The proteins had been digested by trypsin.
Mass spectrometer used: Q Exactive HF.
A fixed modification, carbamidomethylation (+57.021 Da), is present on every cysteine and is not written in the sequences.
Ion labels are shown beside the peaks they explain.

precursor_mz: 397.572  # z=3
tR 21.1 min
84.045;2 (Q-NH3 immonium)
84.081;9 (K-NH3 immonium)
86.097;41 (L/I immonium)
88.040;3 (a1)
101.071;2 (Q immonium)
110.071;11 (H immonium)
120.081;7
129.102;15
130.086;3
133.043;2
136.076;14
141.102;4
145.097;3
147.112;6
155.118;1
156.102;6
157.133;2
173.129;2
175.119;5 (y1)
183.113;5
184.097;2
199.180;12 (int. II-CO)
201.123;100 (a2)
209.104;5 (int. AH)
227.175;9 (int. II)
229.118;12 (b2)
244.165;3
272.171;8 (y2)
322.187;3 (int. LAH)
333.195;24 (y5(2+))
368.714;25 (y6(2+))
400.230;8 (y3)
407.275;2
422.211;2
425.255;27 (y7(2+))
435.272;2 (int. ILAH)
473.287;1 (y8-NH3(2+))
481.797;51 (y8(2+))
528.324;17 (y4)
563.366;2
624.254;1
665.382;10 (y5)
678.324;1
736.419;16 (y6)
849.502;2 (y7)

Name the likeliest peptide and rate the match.
DIILAHKQPR (near certain)